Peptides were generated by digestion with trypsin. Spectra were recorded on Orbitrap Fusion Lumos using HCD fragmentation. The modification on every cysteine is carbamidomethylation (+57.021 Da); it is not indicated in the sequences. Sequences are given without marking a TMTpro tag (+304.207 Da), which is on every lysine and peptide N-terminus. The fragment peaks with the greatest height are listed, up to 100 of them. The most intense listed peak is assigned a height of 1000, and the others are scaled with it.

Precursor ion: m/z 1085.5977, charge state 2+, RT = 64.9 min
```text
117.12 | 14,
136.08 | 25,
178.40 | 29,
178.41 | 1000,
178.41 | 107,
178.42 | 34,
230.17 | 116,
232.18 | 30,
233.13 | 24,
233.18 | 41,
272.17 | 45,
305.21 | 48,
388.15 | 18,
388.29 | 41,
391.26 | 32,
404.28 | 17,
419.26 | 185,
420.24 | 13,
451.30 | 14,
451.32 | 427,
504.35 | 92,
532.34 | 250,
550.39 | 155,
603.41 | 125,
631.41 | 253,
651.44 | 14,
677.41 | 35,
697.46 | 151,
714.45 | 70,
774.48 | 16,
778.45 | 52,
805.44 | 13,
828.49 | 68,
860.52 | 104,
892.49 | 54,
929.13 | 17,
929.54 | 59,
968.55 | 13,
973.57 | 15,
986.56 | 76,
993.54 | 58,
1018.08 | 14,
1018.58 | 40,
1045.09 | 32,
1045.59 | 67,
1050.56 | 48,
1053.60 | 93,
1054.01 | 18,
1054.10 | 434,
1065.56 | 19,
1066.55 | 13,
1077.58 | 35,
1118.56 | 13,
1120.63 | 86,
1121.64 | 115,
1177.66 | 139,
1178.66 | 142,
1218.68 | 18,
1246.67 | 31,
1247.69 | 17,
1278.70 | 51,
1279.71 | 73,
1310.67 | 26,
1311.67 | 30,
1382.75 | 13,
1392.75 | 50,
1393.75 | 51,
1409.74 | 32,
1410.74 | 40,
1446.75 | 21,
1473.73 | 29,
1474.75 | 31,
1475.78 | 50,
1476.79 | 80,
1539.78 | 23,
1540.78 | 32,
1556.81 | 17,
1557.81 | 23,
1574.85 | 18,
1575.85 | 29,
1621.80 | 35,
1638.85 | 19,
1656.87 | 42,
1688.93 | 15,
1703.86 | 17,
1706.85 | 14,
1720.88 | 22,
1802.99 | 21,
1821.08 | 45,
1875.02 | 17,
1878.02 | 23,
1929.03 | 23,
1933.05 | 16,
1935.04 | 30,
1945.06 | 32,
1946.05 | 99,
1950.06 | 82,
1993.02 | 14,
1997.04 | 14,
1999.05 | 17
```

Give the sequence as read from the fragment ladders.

The precursor at m/z 1085.5977, charge 2+, has a neutral mass of 2169.181 Da.

y ions in order from the C-terminus, measured from water plus a proton (19.018):
y1 451.32: +432.30 = K(+304.21)
y2 550.39: +99.07 = V
y3 697.46: +147.07 = F
y4 860.52: +163.06 = Y
y6 1120.63: +260.11 = a gap that may be L/I + M(+15.99), or P + Y (this step gives no order)
y7 1177.66: +57.03 = G
y8 1278.70: +101.04 = T
y9 1392.75: +114.05 = N
y10 1539.78: +147.03 = M(+15.99)
y11 1638.85: +99.07 = V
From the last y ion to the whole peptide (MH+): 531.34 = a gap that may be A + R, or L/I + N, or Q + V, after taking off the terminal +304.21 (this step gives no order)

Here is the b series, read from the N-terminus and starting from a proton (1.007):
b1 419.26: +418.25 = N with the terminal +304.21
b2 532.34: +113.08 = L/I
b3 631.41: +99.07 = V
b4 778.45: +147.04 = M(+15.99)
b5 892.49: +114.04 = N
b6 993.54: +101.05 = T
b7 1050.56: +57.02 = G
b9 1310.67: +260.11 = a gap that may be L/I + M(+15.99), or P + Y (this step gives no order)
b10 1473.73: +163.06 = Y
From the last b ion up to MH+ less water: 678.45 = residues not identified by this step

Putting the steps together: NLVM[Oxidation]NTG[260.11 Da]YFVK. This is not a full sequence. L is written for L/I.

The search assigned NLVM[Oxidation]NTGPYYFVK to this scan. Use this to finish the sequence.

- PY: calculated 260.116, observed 260.11
Peptide mass: 2169.179 Da (calculated).

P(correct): 0.99
Ions assigned:
- 136.08: Imm-Y
- 305.21: cleaved tag
- 391.26: a1
- 419.26: b1
- 451.32: y1
- 504.35: a2
- 532.34: b2
- 550.39: y2
- 603.41: a3
- 631.41: b3
- 697.46: y3
- 714.45: b4-CH4SO
- 778.45: b4
- 828.49: b5-CH4SO
- 860.52: y4
- 892.49: b5
- 929.54: b6-CH4SO
- 986.56: b7-CH4SO
- 993.54: b6
- 1050.56: b7
- 1053.60: prec-CH4SO 2+
- 1120.63: y6
- 1121.64: y6 M+1
- 1177.66: y7
- 1178.66: y7 M+1
- 1246.67: b9-CH4SO
- 1278.70: y8
- 1279.71: y8 M+1
- 1310.67: b9
- 1311.67: b9 M+1
- 1392.75: y9
- 1393.75: y9 M+1
- 1409.74: b10-CH4SO
- 1410.74: b10-CH4SO M+1
- 1473.73: b10
- 1474.75: b10 M+1
- 1475.78: y10-CH4SO
- 1476.79: y10-CH4SO M+1
- 1539.78: y10
- 1540.78: y10 M+1
- 1556.81: b11-CH4SO
- 1557.81: b11-CH4SO M+1
- 1574.85: y11-CH4SO
- 1575.85: y11-CH4SO M+1
- 1638.85: y11